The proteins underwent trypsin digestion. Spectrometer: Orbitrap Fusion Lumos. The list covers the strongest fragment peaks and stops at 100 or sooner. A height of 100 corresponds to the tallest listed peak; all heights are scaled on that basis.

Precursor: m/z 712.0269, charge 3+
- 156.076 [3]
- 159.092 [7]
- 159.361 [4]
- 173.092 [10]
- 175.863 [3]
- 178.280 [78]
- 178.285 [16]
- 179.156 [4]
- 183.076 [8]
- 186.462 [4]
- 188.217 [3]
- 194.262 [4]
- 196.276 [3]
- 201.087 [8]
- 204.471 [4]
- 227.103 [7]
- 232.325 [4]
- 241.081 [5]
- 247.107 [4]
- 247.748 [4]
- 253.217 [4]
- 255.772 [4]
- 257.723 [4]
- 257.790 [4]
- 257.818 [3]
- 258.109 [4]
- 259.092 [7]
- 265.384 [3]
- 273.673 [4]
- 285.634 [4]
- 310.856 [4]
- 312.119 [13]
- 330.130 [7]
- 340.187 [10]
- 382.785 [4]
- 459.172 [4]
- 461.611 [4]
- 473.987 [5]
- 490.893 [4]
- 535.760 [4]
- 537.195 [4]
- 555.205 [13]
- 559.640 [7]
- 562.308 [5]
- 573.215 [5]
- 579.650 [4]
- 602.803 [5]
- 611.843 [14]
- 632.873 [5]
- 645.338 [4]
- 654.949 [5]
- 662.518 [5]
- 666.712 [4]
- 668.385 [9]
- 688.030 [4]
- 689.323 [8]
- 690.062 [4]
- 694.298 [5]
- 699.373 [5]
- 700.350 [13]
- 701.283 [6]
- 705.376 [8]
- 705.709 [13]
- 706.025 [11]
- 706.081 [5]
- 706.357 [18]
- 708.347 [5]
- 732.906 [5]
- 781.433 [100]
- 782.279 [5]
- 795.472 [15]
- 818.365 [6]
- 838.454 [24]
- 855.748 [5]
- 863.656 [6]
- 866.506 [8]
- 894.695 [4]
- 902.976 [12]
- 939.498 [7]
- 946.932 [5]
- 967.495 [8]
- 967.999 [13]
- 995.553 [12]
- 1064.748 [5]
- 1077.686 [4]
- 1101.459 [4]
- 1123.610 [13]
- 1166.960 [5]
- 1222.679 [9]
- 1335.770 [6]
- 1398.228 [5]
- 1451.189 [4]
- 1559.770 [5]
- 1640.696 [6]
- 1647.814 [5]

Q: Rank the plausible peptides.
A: {"EAEENPELVQEAPHTTIVK": 0.99}

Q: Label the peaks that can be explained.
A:
173.09 a2
183.08 b2-H2O
201.09 b2
227.10 internal PE
241.08 internal EE-H2O
258.11 internal QE
259.09 internal EE
312.12 b3-H2O
330.13 b3
340.19 internal PEL
459.17 b4
555.21 b5-H2O
562.31 y10++
573.22 b5
611.84 y11++
645.34 y17+++
668.39 y12++
706.03 prec-H2O+++
706.36 prec-NH3+++
732.91 y13++
781.43 y14++
782.28 b7-NH3
795.47 y7
838.45 y15++
866.51 y8
902.98 y16++
967.50 y17++
968.00 y17++ M+1
995.55 y9
1123.61 y10
1222.68 y11
1335.77 y12